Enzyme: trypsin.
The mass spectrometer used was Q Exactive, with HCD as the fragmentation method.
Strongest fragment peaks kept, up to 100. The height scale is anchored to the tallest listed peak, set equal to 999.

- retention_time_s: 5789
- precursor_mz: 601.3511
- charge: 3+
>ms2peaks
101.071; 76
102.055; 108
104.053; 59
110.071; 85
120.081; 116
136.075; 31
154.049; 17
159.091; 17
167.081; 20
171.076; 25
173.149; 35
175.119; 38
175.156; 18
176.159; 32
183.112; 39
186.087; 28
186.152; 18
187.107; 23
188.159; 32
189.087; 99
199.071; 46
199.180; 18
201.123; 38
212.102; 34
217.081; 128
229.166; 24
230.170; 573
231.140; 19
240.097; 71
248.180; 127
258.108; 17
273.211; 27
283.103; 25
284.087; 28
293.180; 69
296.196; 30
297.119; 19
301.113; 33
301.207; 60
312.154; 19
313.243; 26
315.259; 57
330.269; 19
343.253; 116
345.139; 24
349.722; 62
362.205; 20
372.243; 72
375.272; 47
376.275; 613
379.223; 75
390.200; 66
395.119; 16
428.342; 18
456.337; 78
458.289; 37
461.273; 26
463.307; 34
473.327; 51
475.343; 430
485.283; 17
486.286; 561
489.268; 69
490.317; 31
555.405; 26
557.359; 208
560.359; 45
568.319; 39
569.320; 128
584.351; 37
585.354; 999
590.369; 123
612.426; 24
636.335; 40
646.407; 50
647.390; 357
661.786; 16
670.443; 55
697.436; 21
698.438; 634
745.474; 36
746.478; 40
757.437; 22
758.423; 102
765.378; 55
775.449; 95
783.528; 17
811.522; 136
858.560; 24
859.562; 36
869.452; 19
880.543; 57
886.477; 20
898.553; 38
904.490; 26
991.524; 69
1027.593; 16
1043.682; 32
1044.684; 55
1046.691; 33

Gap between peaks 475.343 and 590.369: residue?
That is a gap of 115.026, so it matches aspartate (D) (residue mass 115.027).

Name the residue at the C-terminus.
K, that is, lysine.

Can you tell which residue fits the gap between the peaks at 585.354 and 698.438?
The step is 113.084; leucine or isoleucine (L/I) has residue mass 113.084 and matches it.

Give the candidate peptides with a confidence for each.
1) (+229.16)-AANVLLSEQGDVK(+229.16) (secure, 99%)

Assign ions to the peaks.
101.071 [immonium Q], 102.055 [immonium E], 183.112 [int(LS-H2O)], 186.087 [int(AN)], 189.087 [int(SE-CO)], 199.071 [int(SE-H2O)], 201.123 [int(LS)], 217.081 [int(SE)], 230.170 [tag ion], 240.097 [int(EQ-H2O)], 258.108 [int(EQ)], 273.211 [a1], 301.113 [int(QGD)], 301.207 [b1], 345.139 [int(SEQ)], 372.243 [b2], 376.275 [y1], 379.223 [y5-H2O++], 458.289 [a3], 475.343 [y2], 486.286 [b3], 557.359 [a4], 585.354 [b4], 590.369 [y3], 647.390 [y4], 670.443 [a5], 698.438 [b5], 757.437 [y5-H2O], 758.423 [y5-NH3], 775.449 [y5], 783.528 [a6], 811.522 [b6], 880.543 [b7-H2O], 886.477 [y6-H2O], 898.553 [b7], 904.490 [y6], 991.524 [y7], 1027.593 [b8]

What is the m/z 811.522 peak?
The peak at m/z 811.522 is the ion b6, which here means the first 6 residues (AANVLL), charge 1+.

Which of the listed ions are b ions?
b1, b2, b3, b4, b5, b6, b7 and b8.

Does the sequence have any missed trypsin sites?
Missed sites: 0.